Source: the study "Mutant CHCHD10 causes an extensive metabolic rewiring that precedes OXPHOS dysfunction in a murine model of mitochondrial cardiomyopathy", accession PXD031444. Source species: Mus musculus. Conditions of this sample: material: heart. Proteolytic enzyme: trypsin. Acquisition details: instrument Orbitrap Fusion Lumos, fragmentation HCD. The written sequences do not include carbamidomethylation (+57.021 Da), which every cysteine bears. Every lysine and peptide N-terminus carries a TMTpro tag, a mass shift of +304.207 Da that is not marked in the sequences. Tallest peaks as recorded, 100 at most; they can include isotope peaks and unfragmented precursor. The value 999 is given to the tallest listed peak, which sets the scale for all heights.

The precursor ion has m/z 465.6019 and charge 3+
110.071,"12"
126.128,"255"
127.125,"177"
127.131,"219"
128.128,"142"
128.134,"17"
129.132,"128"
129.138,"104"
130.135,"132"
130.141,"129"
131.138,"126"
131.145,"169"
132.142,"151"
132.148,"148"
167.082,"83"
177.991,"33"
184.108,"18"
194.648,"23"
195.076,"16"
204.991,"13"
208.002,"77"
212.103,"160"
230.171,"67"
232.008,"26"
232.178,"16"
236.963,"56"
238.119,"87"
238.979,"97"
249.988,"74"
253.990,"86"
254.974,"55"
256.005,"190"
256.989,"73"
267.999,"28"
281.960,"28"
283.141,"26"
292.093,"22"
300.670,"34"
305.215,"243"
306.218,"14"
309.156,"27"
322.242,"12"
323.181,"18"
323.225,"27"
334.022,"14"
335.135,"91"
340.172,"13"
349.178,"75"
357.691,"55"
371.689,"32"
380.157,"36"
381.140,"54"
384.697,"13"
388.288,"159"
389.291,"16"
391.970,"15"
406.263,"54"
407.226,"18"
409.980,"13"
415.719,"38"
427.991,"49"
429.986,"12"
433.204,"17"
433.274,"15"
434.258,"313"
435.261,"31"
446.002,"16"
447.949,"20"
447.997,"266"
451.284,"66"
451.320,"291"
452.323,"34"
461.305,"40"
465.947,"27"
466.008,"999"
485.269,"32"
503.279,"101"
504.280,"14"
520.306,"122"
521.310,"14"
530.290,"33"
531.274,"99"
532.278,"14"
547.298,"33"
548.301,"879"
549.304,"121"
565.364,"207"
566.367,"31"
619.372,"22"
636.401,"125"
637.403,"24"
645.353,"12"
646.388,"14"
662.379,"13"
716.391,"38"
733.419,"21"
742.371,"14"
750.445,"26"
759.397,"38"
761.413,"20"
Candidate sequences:
1. ENPNANK - almost certain
PTMs: only the fixed ones; Elemental formula: C47[13C]14H101N13[15N]4O19; Calculated mass: 1393.7811 Da; Precursor mass error: +2.0 ppm; Intensity explained: 57%; Protein: Myosin-6 (Myh6, Q02566); Location: 208-214; Organism: Mus musculus
Ion assignments:
451.320	y1
565.364	y2
636.401	y3
750.445	y4
434.258	b1
548.301	b2
645.353	b3
759.397	b4
619.372	y3-NH3
733.419	y4-NH3
530.290	b2-H2O
531.274	b2-NH3
742.371	b4-NH3
406.263	a1
520.306	a2
184.108	internal NP-CO
212.103	internal NP
283.141	internal PNA
305.215	cleaved tag
126.128	reporter
127.125	reporter
127.131	reporter
128.128	reporter
128.134	reporter
129.132	reporter
129.138	reporter
130.135	reporter
130.141	reporter
131.138	reporter
131.145	reporter
132.142	reporter
132.148	reporter
306.218	cleaved tag isotope
435.261	b1 isotope
452.323	y1 isotope
521.310	a2 isotope
532.278	b2-NH3 isotope
549.304	b2 isotope
566.367	y2 isotope
637.403	y3 isotope